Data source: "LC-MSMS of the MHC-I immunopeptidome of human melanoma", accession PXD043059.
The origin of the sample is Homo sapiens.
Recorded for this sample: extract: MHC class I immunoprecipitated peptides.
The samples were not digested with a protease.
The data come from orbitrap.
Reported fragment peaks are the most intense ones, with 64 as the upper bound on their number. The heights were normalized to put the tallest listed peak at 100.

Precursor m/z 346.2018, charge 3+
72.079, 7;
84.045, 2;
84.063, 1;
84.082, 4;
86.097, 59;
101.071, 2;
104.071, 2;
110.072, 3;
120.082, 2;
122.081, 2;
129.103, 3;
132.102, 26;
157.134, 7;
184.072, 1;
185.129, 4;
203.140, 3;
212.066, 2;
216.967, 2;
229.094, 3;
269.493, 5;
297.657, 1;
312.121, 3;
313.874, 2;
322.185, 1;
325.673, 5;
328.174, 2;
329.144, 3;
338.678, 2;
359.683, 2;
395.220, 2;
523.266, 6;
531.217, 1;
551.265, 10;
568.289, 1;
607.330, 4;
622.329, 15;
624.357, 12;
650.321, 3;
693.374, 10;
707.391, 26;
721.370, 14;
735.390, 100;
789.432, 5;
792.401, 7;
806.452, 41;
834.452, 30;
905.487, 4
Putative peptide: LAHREQVAL
ID confidence: confident
Not ruled out: none found
Precursor error: +1.0 ppm; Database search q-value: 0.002; Protein match: DNA replication licensing factor MCM7 (MCM7, P33993); Location: 40-48; Species: Homo sapiens; Order taken from the database: L1-A2, R4-E5
Peaks accounted for: imm V (72.079), imm E-H2O (84.045), imm L/I (86.097), imm Q (101.071), imm H (110.072), y1 (132.102), a2 (157.134), b2 (185.129), y2 (203.140), b3 (322.185), b6-NH3++ (359.683), HREQ internal (551.265), b5 (607.330), a6 (707.391), b6 (735.390), b7 (834.452), b8 (905.487)